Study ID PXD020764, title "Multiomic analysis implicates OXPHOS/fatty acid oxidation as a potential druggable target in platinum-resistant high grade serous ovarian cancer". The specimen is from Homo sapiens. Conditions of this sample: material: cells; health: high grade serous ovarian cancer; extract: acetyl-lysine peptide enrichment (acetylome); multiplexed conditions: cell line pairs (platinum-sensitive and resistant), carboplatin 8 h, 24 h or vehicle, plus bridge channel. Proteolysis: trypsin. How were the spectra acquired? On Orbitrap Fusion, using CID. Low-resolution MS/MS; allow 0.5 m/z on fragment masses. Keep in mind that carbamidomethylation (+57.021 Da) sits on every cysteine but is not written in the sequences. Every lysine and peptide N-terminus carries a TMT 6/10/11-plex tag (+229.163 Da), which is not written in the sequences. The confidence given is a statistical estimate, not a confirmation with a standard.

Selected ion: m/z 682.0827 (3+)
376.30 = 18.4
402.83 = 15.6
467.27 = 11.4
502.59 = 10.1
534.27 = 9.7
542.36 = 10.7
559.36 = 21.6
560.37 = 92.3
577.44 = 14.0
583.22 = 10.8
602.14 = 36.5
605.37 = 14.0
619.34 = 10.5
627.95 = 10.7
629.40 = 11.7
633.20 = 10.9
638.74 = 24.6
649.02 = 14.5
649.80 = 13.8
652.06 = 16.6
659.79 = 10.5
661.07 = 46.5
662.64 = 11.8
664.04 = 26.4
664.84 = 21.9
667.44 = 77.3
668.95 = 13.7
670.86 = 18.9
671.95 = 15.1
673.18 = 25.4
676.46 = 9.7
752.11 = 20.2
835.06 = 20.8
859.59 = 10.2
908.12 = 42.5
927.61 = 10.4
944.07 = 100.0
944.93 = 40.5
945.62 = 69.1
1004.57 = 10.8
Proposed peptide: PSQSANLLAEAKK (confident)
Molecular formula: C82[13C]12H161N20[15N]3O26 | Calculated monoisotopic mass: 2043.2297 Da | Precursor mass error: -1.7 ppm | Share of listed intensity explained: 19% | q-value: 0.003 | Protein match: Immunoglobulin G-binding protein A (spa, P38507) | Species: Staphylococcus aureus | Specificity: one end was not made by the enzyme
Assigned peaks:
376.30 = 18.4 y1
402.83 = 15.6 y3++
467.27 = 11.4 unknown
502.59 = 10.1 unknown
534.27 = 9.7 unknown
542.36 = 10.7 b3
559.36 = 21.6 y6++
560.37 = 92.3 unknown
577.44 = 14.0 unknown
583.22 = 10.8 unknown
602.14 = 36.5 unknown
605.37 = 14.0 unknown
619.34 = 10.5 unknown
627.95 = 10.7 unknown
629.40 = 11.7 b4
633.20 = 10.9 unknown
638.74 = 24.6 unknown
649.02 = 14.5 unknown
649.80 = 13.8 unknown
652.06 = 16.6 unknown
659.79 = 10.5 unknown
661.07 = 46.5 unknown
662.64 = 11.8 unknown
664.04 = 26.4 unknown
664.84 = 21.9 unknown
667.44 = 77.3 unknown
668.95 = 13.7 unknown
670.86 = 18.9 unknown
671.95 = 15.1 unknown
673.18 = 25.4 y8++
676.46 = 9.7 precursor-H2O+++
752.11 = 20.2 y10++
835.06 = 20.8 b12++
859.59 = 10.2 y12++
908.12 = 42.5 unknown
927.61 = 10.4 b7
944.07 = 100.0 unknown
944.93 = 40.5 unknown
945.62 = 69.1 unknown
1004.57 = 10.8 y5